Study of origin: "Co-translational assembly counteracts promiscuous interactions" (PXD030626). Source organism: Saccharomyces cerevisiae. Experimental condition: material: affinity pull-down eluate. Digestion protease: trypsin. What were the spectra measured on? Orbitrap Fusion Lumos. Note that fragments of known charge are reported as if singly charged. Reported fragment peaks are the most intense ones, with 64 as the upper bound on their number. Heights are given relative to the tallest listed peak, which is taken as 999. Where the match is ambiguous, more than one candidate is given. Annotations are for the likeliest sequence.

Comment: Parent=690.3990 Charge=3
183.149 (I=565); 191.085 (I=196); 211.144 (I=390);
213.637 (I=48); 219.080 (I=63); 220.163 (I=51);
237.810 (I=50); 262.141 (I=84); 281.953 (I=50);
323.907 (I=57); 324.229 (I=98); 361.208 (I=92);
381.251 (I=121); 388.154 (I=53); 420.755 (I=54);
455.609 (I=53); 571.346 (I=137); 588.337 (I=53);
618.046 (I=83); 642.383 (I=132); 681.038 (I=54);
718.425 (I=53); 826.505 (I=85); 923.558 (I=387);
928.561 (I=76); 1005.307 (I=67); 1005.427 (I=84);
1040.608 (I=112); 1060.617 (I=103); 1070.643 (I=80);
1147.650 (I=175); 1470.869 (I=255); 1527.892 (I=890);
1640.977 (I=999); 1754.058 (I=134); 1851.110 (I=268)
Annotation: 183.15 = internal-PI-CO; 191.09 = a2; 211.14 = internal-PI; 219.08 = b2; 262.14 = y2; 324.23 = internal-PII; 361.21 = y3; 381.25 = internal-PIIG; 571.35 = y5; 642.38 = y6; 826.51 = y8; 923.56 = y9; 1060.62 = y10; 1147.65 = y11; 1470.87 = y14; 1527.89 = y15; 1640.98 = y16; 1754.06 = y17; 1851.11 = y18
Top candidate: SMPIIGPILSHPAIAPIVDK
How sure: 99%
Mods: none; Theoretical neutral mass: 2068.1755 Da; Error: -0.1 ppm; Bonds covered: 13 of 19; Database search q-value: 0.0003; Observed mass: 2068.175 Da; Residues whose order the peaks leave open: S1-M2, P7-L9, A13-I14, P16-I17, D19-K20